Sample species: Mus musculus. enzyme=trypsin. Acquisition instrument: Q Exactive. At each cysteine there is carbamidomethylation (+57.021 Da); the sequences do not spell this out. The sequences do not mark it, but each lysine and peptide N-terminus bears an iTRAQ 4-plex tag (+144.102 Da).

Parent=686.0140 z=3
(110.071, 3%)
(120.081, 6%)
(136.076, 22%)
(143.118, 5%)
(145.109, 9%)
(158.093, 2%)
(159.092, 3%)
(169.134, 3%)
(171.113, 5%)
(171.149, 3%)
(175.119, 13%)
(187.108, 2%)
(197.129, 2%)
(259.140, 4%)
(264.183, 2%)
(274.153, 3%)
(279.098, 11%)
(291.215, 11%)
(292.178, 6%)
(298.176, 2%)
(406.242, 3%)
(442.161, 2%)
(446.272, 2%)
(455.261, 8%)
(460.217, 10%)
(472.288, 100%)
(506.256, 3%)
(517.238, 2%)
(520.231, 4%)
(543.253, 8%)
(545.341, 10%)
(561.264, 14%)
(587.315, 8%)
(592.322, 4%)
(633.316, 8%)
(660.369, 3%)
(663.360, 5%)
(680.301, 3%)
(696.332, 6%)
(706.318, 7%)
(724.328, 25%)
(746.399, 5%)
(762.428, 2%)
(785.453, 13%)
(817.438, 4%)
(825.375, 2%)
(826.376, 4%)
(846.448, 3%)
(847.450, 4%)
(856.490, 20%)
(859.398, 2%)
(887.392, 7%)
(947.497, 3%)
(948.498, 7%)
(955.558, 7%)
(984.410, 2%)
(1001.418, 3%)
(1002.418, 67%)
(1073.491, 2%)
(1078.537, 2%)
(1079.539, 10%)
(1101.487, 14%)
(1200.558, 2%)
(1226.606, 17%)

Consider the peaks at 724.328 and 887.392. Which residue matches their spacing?
With a residue mass of 163.063, tyrosine (Y) matches the gap of 163.064.

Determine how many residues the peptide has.
Its length is 17 residues.

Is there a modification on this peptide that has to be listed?
No, none to report.

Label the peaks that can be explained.
175.119 y1 +R
472.288 y4 +PVT
587.315 y5 +D
785.453 y7 +VV
856.490 y8 +A
955.558 y9 +V
274.153 b1 +E
460.217 b3 +GE
561.264 b4 +T
724.328 b5 +Y
887.392 b6 +Y
1002.418 b7 +D
1101.487 b8 +V
1200.558 b9 +V
158.093 y1-NH3
259.140 y2-NH3
455.261 y4-NH3
543.253 b4-H2O
706.318 b5-H2O
984.410 b7-H2O
696.332 a5
859.398 a6
1073.491 a8
143.118 VA-CO internal
169.134 PV-CO internal
171.113 VA internal
197.129 PV internal
279.098 YD internal
298.176 PVT internal
442.161 YYD internal
136.076 imm. Y
145.109 tag ion

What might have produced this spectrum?
EGETYYDVVAVVDPVTR
Est. probability: 0.99

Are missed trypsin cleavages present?
It has none.